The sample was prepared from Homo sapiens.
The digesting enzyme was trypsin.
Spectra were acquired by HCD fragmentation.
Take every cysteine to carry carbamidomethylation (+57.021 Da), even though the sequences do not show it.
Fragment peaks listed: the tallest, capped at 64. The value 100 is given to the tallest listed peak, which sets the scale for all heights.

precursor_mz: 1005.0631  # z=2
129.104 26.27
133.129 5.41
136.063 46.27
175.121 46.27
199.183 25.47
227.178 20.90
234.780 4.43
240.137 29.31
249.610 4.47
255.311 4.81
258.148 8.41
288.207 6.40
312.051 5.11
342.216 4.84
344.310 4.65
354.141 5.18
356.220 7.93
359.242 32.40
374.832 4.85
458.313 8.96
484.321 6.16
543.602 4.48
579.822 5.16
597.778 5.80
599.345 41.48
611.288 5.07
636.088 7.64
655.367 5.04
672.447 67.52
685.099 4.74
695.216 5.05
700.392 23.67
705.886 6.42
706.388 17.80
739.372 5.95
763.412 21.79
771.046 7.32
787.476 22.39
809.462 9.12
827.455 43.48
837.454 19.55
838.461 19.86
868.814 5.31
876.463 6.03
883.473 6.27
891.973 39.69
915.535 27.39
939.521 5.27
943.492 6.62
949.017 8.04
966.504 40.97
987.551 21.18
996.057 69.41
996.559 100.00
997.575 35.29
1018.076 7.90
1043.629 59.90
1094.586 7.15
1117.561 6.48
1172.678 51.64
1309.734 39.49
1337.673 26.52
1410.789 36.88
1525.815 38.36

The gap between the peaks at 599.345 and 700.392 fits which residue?
Delta = 101.047; match: threonine (T) (residue mass 101.048).

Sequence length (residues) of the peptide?
Residue count: 17.

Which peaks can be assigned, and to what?
y1: 175.121
a2: 199.183
b2: 227.178
int(EK-H2O): 240.137
int(EK): 258.148
y2: 288.207
y3-NH3: 342.216
int(DTH): 354.141
b3: 356.220
y3: 359.242
y4: 458.313
b4: 484.321
b5: 599.345
y11++: 655.367
y6: 672.447
b6: 700.392
y12++: 705.886
y13++: 763.412
y7: 787.476
a7: 809.462
y14++: 827.455
b7: 837.454
b7 13C: 838.461
y15-NH3++: 883.473
y15++: 891.973
y8: 915.535
y16-H2O++: 939.521
b8: 966.504
p-H2O++: 996.057
p-NH3++: 996.559
y9: 1043.629
b9: 1094.586
y10: 1172.678
y11: 1309.734
b11: 1337.673
y12: 1410.789
y13: 1525.815

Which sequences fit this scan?
LLEKDTHEKQDTLVALR (confidence 0.99)

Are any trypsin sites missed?
Cleavage was missed after K4 and K9, for a total of 2.